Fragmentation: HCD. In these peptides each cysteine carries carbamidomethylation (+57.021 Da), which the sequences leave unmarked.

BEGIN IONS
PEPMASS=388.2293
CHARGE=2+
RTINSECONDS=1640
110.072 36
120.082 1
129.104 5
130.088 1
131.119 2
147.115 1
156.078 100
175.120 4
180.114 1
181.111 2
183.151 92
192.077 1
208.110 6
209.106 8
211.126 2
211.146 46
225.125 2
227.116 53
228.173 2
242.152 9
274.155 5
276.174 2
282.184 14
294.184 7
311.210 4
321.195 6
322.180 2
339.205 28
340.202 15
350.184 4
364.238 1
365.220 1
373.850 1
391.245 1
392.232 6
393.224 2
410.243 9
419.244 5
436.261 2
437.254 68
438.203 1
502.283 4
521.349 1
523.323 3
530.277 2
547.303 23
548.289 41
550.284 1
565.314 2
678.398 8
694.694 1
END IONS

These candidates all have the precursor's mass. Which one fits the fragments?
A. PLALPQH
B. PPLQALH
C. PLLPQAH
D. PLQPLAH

D; PLQPLAH.

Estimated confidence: near certain, 99%
Peak assignments:
Imm-H 110.072
y1 156.078
a2 183.151
y2-H2O 209.106
b2 211.146
y2 227.116
LQ internal 242.152
PLA internal 282.184
a3 311.210
b3-H2O 321.195
b3-NH3 322.180
b3 339.205
y3 340.202
QPLA internal 410.243
y4-H2O 419.244
b4 436.261
y4 437.254
y5-NH3 548.289
y5 565.314
y6 678.398